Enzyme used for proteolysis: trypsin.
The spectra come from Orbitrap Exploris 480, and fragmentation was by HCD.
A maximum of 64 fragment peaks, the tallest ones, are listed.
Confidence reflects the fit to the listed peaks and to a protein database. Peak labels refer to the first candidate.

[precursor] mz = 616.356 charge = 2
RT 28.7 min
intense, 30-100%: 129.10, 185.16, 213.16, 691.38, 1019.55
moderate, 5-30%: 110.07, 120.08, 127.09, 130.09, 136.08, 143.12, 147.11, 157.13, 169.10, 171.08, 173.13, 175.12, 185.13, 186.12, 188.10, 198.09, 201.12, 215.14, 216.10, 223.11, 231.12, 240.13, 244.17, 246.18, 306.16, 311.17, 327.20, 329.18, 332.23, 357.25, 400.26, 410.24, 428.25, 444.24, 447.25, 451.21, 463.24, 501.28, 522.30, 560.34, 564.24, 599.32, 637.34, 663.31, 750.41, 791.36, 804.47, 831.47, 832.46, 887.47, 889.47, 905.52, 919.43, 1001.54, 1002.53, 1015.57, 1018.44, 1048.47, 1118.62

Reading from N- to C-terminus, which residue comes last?
K, that is, lysine.

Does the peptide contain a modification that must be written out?
No, there is none to report.

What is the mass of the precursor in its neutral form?
First m/z − 1.00728, then × 2: 1230.697 Da.

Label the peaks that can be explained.
y1-H2O at 129.10; y1-NH3 at 130.09; y1 at 147.11; a2 at 185.16; GK internal at 186.12; NT-CO internal at 188.10; NT-H2O internal at 198.09; b2 at 213.16; TI internal at 215.14; NT internal at 216.10; NTI-H2O internal at 311.17; b3 at 327.20; NTI internal at 329.18; y3 at 332.23; a4 at 400.26; b4-H2O at 410.24; b4 at 428.25; y4 at 447.25; y9-H2O²⁺ at 501.28; y5 at 560.34; y6 at 691.38; y7 at 804.47; y8 at 905.52; y9-H2O at 1001.54; y9-NH3 at 1002.53; y9 at 1019.55; y10 at 1118.62

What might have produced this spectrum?
1. LVNTIMLDGKK, confident, 99%
Probable second peptide in the scan: ALEQQVEEMR (2+), giving y1 at 175.12; y2 at 306.16; y5 at 663.31; y6 at 791.36; y7 at 919.43; y8 at 1048.47